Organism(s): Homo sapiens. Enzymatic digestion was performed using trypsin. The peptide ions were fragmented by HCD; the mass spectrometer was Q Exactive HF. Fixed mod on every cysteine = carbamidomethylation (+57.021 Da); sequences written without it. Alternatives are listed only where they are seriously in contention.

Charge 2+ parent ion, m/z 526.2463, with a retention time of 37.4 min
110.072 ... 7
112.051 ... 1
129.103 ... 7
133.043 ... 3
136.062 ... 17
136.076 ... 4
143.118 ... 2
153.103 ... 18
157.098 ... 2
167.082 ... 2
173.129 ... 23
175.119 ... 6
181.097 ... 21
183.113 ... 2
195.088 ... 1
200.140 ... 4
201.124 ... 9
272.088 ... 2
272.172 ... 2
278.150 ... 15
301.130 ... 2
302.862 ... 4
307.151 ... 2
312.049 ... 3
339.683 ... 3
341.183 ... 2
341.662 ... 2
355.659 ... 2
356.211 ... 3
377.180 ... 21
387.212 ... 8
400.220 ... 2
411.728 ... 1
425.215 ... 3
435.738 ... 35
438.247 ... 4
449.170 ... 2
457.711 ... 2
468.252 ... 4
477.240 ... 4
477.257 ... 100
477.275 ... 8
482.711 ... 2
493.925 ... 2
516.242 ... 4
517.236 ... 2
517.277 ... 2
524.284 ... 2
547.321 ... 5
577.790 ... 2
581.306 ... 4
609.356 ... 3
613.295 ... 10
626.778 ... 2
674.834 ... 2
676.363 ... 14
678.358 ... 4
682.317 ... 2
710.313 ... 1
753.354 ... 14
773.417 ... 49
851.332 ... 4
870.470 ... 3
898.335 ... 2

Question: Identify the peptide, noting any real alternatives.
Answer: T[Phospho]PPESAITR
Confidence in the match: near certain

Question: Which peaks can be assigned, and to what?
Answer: 175.119 is y1 | 547.321 is y5 | 676.363 is y6 | 773.417 is y7 | 387.212 is y7²⁺ | 870.470 is y8 | 435.738 is y8²⁺ | 181.097 is b2-H3PO4 | 278.150 is b3-H3PO4 | 477.257 is p-H3PO4²⁺ | 517.236 is p-H2O²⁺

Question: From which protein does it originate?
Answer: Tight junction protein 1 (TJP1, Q07157), residues 868 to 876.

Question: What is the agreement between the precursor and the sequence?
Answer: Since the calculated m/z is 526.2446, the error works out to +3.2 ppm.